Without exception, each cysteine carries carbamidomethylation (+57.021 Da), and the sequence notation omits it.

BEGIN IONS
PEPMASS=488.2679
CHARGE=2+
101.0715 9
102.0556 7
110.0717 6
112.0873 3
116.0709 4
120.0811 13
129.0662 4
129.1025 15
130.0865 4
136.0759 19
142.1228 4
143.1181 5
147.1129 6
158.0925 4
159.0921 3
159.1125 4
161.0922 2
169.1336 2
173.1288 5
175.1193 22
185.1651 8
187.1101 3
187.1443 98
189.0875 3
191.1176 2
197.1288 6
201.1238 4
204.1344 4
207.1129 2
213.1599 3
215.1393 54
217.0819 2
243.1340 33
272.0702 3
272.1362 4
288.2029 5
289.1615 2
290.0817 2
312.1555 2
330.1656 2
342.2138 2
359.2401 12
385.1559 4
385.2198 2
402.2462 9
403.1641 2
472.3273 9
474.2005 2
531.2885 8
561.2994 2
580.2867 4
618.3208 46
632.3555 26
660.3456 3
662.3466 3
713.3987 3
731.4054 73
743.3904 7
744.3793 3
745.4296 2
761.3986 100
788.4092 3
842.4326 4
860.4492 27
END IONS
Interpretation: TIECIALR (99%)
Chemical formula: C41H74N12O13S
Bond coverage: 6 of 7
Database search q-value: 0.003
Protein match: SET domain-containing protein (Tb09.211.1620, Q38DZ4)
Residues: 790-797
Organism: Trypanosoma brucei
Observed mass: 974.521 Da
Explained peaks:
mz,ion
102.0556,imm(E)
112.0873,imm(R-NH3)
158.0925,y1-NH3
175.1193,y1
187.1443,a2
197.1288,b2-H2O
215.1393,b2
243.1340,internal-IE
272.0702,internal-EC-H2O
288.2029,y2
290.0817,internal-EC
342.2138,y3-NH3
359.2401,y3
385.1559,internal-IEC-H2O
403.1641,internal-IEC
472.3273,y4
474.2005,internal-ECIA
632.3555,y5
743.3904,y6-H2O
744.3793,y6-NH3
761.3986,y6

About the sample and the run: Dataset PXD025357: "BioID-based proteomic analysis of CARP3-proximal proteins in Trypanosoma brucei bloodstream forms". Sample origin: Trypanosoma brucei. Sample details: material: cells; time: bloodstream form. Digestion: trypsin. The measurements were made on Q Exactive. Peaks come from MaxQuant's processed lists, in which most multiply charged fragments are given as 1+.